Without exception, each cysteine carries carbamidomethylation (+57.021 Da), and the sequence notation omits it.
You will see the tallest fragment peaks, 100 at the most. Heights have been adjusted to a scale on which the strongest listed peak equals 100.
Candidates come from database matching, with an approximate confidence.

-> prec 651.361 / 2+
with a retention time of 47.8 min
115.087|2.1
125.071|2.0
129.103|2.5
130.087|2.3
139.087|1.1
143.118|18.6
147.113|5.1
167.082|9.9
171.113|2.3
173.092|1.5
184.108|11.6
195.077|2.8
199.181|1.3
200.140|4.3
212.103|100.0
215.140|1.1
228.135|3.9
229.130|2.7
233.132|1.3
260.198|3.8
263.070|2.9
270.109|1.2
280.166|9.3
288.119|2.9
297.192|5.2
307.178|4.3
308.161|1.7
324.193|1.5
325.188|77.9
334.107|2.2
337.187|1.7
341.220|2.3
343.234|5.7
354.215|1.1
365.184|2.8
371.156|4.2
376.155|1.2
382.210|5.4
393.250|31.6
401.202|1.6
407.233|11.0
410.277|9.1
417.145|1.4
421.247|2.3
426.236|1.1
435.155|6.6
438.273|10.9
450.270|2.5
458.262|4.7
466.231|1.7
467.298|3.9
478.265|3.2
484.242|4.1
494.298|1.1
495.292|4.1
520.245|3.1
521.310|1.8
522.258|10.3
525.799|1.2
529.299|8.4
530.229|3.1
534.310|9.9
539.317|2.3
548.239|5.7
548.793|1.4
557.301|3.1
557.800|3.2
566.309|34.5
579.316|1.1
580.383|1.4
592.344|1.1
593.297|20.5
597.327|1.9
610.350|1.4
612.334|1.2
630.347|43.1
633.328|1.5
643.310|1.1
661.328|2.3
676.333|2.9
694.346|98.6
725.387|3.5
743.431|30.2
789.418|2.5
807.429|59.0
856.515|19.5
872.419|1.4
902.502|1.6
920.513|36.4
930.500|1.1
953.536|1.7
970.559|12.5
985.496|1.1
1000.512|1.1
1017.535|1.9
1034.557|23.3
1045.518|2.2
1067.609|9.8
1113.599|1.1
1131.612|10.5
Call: GIPNLITADM(ox)IK (secure, 99%)
Modified residues: oxidation on M10; Formula: C57H100N14O18S; Protein: Bifunctional methylenetetrahydrofolate dehydrogenase/cyclohydrolase, mitochondrial (MTHFD2, P13995); Protein positions: 255-266; Stretches of unproven order: G1-I2
Peak identities:
y1: 147.113
y2: 260.198
y3: 407.233
y4: 522.258
y5: 593.297
y6: 694.346
y7: 807.429
y8: 920.513
y9: 1034.557
y10: 1131.612
y10^2+: 566.309
b2: 171.113
b4: 382.210
b5: 495.292
y1-18: 129.103
y1-17: 130.087
y3-64: 343.234
y4-64: 458.262
y5-64: 529.299
y6-64: 630.347
y6-18: 676.333
y7-64: 743.431
y7-18: 789.418
y8-64: 856.515
y8-18: 902.502
y9-64: 970.559
y9-17: 1017.535
y10-64: 1067.609
y10-18: 1113.599
y10-64^2+: 534.310
y10-18^2+: 557.301
y10-17^2+: 557.800
b4-17: 365.184
b5-17: 478.265
a2: 143.118
a4: 354.215
a5: 467.298
internal TA: 173.092
internal PN-28: 184.108
internal NL-28: 200.140
internal PN: 212.103
internal IT: 215.140
internal NL: 228.135
internal DM(ox): 263.070
internal TAD-18: 270.109
internal TAD: 288.119
internal IPN: 325.188
internal ADM(ox): 334.107
internal NLI: 341.220
internal DM(ox)I: 376.155
internal ITAD: 401.202
internal TADM(ox): 435.155
internal IPNL: 438.273
internal PNLIT: 539.317

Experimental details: The sample derives from Homo sapiens. Frag. method: HCD.